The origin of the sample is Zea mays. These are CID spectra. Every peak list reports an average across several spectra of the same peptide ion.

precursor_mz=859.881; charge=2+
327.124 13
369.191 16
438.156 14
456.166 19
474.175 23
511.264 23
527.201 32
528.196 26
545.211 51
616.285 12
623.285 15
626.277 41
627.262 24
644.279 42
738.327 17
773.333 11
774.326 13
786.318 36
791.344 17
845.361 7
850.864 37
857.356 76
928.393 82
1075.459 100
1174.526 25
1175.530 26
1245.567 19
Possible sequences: {"ENTEAVFAAC[Carbamidomethyl]DAAHGR": "very strong"}
PTMs: carbamidomethylation on C10
Chemical formula: C70H107N23O26S
Calculated monoisotopic mass: 1717.7478 Da
Intensity explained: 87%
What each peak is: 327.124 (b3-H2O), 369.191 (y3), 456.166 (b4-H2O), 474.175 (b4), 511.264 (y5), 527.201 (b5-H2O), 545.211 (b5), 616.285 (a6), 623.285 (y12(2+)), 644.279 (b6), 738.327 (y14(2+)), 773.333 (b7-H2O), 774.326 (b7-NH3), 786.318 (y7), 791.344 (b7), 845.361 (b8-NH3), 850.864 (precursor-H2O(2+)), 857.356 (y8), 928.393 (y9), 1075.459 (y10), 1174.526 (y11), 1175.530 (y11 13C), 1245.567 (y12)